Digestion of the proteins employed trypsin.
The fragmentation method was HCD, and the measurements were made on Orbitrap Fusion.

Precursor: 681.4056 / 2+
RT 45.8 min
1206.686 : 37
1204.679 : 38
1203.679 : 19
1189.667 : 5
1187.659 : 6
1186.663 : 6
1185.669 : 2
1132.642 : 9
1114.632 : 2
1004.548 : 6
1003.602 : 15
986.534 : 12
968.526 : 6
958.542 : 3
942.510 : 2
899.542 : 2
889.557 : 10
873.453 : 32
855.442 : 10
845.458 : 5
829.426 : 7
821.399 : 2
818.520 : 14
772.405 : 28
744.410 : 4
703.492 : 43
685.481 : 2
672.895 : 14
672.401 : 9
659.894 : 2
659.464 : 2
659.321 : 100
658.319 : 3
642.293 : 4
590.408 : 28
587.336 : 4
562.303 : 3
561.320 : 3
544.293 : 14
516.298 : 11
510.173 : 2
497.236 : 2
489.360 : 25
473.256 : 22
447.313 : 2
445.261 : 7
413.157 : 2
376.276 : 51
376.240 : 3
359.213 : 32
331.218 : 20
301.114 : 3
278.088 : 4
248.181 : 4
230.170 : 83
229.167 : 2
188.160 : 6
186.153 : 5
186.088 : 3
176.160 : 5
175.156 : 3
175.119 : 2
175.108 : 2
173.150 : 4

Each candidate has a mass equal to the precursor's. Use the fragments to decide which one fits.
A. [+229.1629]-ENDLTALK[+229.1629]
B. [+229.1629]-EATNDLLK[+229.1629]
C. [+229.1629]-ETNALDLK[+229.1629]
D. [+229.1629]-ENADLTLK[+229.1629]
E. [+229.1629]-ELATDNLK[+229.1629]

Answer D: [+229.1629]-ENADLTLK[+229.1629]. b and y ions that find a matching peak: 8 for A, 6 for B, 6 for C, 14 for D and 6 for E.

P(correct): 99%
Peaks accounted for:
186.088 internal NA
230.170 cleaved tag
301.114 internal NAD
331.218 a1
359.213 b1
376.276 y1
445.261 a2
473.256 b2
489.360 y2
516.298 a3
544.293 b3
590.408 y3
642.293 b4-NH3
659.321 b4
672.401 precursor-H2O^2
672.895 precursor-NH3^2
685.481 y4-H2O
703.492 y4
744.410 a5
772.405 b5
818.520 y5
845.458 a6
855.442 b6-H2O
873.453 b6
889.557 y6
958.542 a7
968.526 b7-H2O
986.534 b7
1003.602 y7